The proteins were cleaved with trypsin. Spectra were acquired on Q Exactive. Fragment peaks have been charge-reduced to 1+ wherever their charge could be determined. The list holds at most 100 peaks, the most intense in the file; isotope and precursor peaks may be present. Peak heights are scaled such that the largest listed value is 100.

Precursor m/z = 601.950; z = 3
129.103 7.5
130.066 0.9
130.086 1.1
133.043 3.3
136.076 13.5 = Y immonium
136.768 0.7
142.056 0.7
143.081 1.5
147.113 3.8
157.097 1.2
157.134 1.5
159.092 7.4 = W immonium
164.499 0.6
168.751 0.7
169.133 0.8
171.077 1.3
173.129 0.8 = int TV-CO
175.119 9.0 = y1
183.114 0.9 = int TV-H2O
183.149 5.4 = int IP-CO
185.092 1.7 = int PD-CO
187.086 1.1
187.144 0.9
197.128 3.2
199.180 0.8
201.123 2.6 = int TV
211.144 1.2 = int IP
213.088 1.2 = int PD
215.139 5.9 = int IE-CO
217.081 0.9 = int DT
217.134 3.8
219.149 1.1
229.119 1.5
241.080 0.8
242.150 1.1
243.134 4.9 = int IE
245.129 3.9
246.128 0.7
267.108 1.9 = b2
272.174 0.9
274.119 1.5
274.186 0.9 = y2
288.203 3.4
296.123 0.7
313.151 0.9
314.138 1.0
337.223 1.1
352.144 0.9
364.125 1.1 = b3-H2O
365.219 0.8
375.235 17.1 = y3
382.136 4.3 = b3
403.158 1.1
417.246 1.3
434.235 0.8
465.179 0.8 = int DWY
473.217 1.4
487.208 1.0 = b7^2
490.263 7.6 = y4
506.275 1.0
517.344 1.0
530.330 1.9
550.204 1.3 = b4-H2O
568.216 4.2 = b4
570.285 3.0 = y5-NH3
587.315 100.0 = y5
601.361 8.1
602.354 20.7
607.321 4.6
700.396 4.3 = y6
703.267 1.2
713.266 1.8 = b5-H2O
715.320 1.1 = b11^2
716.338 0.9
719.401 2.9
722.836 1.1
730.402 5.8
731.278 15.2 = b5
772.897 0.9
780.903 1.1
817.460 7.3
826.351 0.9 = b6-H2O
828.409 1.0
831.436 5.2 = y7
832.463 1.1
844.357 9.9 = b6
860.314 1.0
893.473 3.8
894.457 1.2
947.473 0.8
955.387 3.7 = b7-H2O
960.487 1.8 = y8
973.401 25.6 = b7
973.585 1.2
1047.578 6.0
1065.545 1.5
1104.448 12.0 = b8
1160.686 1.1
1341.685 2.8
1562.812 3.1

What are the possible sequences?
EHDWYIEMIPDTVR - 0.99

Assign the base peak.
m/z 587.315 is assigned as y5, that is, the last 5 residues (PDTVR), charge 1+.